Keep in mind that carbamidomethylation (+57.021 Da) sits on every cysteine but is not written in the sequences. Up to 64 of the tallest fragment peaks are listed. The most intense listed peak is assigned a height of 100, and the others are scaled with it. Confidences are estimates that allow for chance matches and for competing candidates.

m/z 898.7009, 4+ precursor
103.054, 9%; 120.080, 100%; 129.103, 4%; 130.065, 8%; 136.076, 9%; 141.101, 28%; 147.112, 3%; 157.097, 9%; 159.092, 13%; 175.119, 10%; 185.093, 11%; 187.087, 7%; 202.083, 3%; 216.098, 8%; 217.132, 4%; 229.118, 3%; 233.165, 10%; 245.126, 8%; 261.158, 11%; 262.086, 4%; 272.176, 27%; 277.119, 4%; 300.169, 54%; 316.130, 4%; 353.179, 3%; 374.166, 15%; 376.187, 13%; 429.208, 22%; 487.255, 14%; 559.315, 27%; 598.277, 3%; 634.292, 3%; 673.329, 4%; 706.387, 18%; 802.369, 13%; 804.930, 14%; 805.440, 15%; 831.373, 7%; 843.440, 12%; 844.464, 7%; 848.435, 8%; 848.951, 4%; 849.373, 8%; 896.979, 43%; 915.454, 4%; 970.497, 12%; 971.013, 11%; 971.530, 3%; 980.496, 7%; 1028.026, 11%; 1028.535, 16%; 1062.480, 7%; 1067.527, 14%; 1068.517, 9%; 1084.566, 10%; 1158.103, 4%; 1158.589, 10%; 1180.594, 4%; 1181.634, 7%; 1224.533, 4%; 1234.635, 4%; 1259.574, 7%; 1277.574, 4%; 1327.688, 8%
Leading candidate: IWEPFELM(ox)NTFLDFPSPALFLSHHFPSLSR
P(correct): 0.99
Modifications: oxidation on M8; Chemical formula: C172H243N39O44S; Theoretical neutral mass: 3590.7697 Da; Mass error: +1.3 ppm; Share of listed intensity explained: 70%; Bond coverage: 21 of 29; Protein match: 18.5 kDa class IV heat shock protein (HSP18.5, O64564); Location: 18-47; Protein's organism: Arabidopsis thaliana; Precursor neutral mass: 3590.774 Da; Order not fixed by the main ion series: I1-W2, P4-F5, N9-T10, P17-L19, P26-S29
Peaks accounted for: 120.08 (imm F), 159.09 (imm W), 175.12 (y1), 216.10 (internal-NT), 229.12 (internal-LD), 233.17 (internal-FL-CO), 245.13 (y2-NH3), 261.16 (internal-FL), 262.09 (internal-M(ox)N), 272.18 (a2), 300.17 (b2), 353.18 (internal-PSPA), 374.17 (internal-EPF), 429.21 (b3), 559.32 (y5), 673.33 (b5), 706.39 (y6), 802.37 (b6), 804.93 (y14 2+), 843.44 (y7), 848.44 (y15 2+), 896.98 (y16 2+), 915.45 (b7), 970.50 (y17 2+), 980.50 (y8), 1028.03 (y18 2+), 1028.54 (y18 2+ M+1), 1062.48 (b8), 1067.53 (y9), 1084.57 (y19 2+), 1158.10 (y20 2+), 1180.59 (y10), 1259.57 (b10-H2O), 1277.57 (b10), 1327.69 (y11)

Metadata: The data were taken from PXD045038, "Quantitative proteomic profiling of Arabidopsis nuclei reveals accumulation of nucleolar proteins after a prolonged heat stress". This one is from Arabidopsis thaliana. Percoll-gradient nuclei isolation from seedlings; nuclear proteins stacked in SDS-PAGE gel, in-gel trypsin digestion; nanoAcquity nanoLC coupled to Q Exactive Plus, data-dependent acquisition, label-free XIC quantification (Proline). Sample details: strain: Col-0; material: seedling nuclei; time: 15-day-old seedlings; medium: MS medium with 1% sucrose; extract: nuclear protein extract. The protein sample was treated with trypsin for digestion. Instrument of acquisition: Q Exactive Plus.